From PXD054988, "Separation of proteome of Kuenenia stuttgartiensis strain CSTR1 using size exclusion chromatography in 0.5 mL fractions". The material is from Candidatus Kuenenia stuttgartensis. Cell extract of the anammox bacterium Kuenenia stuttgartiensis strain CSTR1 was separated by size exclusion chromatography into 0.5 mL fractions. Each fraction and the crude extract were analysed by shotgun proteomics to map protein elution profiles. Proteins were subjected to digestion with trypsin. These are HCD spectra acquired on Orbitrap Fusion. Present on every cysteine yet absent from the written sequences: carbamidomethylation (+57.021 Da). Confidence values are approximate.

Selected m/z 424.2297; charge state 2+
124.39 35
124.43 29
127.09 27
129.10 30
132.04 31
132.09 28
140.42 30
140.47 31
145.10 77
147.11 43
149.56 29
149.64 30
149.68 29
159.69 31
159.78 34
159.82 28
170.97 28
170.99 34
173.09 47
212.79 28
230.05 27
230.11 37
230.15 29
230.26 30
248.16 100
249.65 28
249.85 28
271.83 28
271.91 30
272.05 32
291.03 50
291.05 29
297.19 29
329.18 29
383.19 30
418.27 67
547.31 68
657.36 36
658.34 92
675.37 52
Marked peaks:
- 129.10: y1-H2O
- 145.10: a2
- 147.11: y1
- 173.09: b2
- 230.11: TQ internal
- 230.15: y2-H2O
- 248.16: y2
- 329.18: y6-H2O++
- 418.27: y4
- 547.31: y5
- 657.36: y6-H2O
- 658.34: y6-NH3
- 675.37: y6
Peptide matches:
1. ATQEGITK: 99%
Modifications: none
Calculated mass: 846.4447 Da
Precursor mass error: +0.2 ppm
Bonds covered: 5 of 7
Order taken from the database: A1-T2, G5-I6